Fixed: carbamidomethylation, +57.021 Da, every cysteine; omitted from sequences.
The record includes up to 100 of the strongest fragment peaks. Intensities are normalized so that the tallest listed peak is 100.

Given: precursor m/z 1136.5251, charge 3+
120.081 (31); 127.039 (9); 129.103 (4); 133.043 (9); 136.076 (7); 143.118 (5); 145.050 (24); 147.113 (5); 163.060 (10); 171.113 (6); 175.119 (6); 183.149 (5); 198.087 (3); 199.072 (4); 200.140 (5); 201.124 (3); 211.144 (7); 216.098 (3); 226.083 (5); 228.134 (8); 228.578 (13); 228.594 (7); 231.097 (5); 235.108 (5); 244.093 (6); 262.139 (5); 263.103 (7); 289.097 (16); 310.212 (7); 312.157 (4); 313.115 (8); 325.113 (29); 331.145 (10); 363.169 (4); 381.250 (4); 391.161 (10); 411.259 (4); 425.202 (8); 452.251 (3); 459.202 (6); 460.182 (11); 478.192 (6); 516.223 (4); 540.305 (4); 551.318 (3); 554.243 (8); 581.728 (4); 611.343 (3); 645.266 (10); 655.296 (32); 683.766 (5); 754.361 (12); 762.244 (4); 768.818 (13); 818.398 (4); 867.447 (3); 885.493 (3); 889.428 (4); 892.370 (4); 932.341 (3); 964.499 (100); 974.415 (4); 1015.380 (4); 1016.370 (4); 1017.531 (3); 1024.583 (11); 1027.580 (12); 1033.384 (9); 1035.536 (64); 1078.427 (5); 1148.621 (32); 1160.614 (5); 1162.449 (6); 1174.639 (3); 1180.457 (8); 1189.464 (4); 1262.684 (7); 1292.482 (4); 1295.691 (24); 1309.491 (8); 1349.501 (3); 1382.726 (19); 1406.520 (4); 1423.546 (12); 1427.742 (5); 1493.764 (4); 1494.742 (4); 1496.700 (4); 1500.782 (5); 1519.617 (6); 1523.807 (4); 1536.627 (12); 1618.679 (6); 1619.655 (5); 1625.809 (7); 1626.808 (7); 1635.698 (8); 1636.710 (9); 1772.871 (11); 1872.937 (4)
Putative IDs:
1) AVCQGEGDDTFENLVFDQSFLAPLVTEYDK - 99%
PTMs: only the fixed ones
Formula: C151H223N35O53S
Share of listed intensity explained: 71%
Cleavages seen: 25 of 29
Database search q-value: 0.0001
Species: Homo sapiens
Observed mass: 3406.553 Da
Peak labels: 964.499 = y8 | 1035.536 = y9 | 655.296 = y5 | 1148.621 = y10 | 120.081 = immonium F | 1295.691 = y11 | 1382.726 = y12 | 289.097 = internal-CQ | 1536.627 = b14 | 754.361 = y6 | 1423.546 = b13 | 1772.871 = y15 | 391.161 = internal-FEN | 331.145 = b3 | 645.266 = b6 | 1033.384 = b10 | 133.043 = immonium C(cam) | 1636.710 = b15 M+1 | 1309.491 = b12 | 228.134 = internal-NL | 425.202 = y3 | 1635.698 = b15 | 1180.457 = b11 | 554.243 = y4 | 1626.808 = y14 M+1 | 211.144 = internal-PL | 263.103 = internal-FD | 136.076 = immonium Y | 1625.809 = y14 | 310.212 = internal-PLV | 244.093 = internal-EN | 1618.679 = b15-NH3 | 478.192 = internal-FDQS | 1162.449 = b11-H2O | 171.113 = b2 | 459.202 = b4 | 143.118 = a2 | 231.097 = internal-TE | 200.140 = internal-NL-CO | 226.083 = internal-EN-H2O | 147.113 = y1 | 235.108 = internal-SF | 183.149 = internal-PL-CO | 262.139 = y2 | 129.103 = y1-H2O | 1015.380 = b10-H2O | 516.223 = b5 | 381.250 = internal-APLV | 1016.370 = b10-NH3 | 363.169 = internal-QSF | 411.259 = internal-PLVT | 1406.520 = b13-NH3 | 1493.764 = y13-NH3 | 540.305 = internal-PLVTE | 1292.482 = b12-NH3 | 932.341 = b9 | 198.087 = internal-QS-H2O | 216.098 = internal-QS | 1017.531 = y9-H2O | 867.447 = y7 | 201.124 = internal-VT

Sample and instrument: The material is from Homo sapiens. Recorded for this sample: material: stress granule immunoprecipitate; genotype: FUS wild type; treatment: anti-GFP pull-down (GFP-G3BP1); stress: sodium arsenite 0.5 mM. The protease here was trypsin. Acquisition details: instrument Orbitrap Exploris 480, fragmentation HCD.